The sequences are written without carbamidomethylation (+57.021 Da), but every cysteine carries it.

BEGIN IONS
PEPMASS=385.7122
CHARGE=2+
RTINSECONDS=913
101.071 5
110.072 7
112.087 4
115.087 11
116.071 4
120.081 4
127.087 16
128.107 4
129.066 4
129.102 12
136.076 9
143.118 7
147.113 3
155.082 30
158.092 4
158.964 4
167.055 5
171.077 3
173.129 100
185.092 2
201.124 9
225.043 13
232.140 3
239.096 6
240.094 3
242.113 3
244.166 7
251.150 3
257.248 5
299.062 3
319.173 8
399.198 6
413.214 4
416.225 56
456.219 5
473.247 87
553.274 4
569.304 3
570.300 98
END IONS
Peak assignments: y2 +GR (232.140), y3 +S (319.173), y4 +P (416.225), y5 +G (473.247), y6 +P (570.300), b2 +SL (201.124), y1-NH3 (158.092), y4-NH3 (399.198), y5-NH3 (456.219), y6-NH3 (553.274), a2 (173.129), int PG-CO (127.087), int PG (155.082), int PS (185.092), int GPS (242.113), imm R-NH3 (112.087)
Possible peptides: {"SLPGPSGR": 0.99}
Formula: C32H55N11O11 | Bond coverage: 5 of 7 | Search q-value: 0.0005 | Source protein: Collagen type IV alpha 1 chain (COL4A1, A0A9L0SYP8) | Location: 402-409 | Taxon: Equus caballus | Order not fixed by the main ion series: S1-L2, G7-R8

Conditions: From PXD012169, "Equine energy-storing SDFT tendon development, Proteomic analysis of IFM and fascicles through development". The biological source of the sample is Equus caballus. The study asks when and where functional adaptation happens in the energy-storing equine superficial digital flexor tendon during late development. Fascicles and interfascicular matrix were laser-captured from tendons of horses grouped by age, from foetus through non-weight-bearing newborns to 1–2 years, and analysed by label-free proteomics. Sample conditions: material: superficial digital flexor tendon interfascicular matrix; time: foetus (6-9 months gestation). Digested with trypsin. Acquisition instrument: Q Exactive.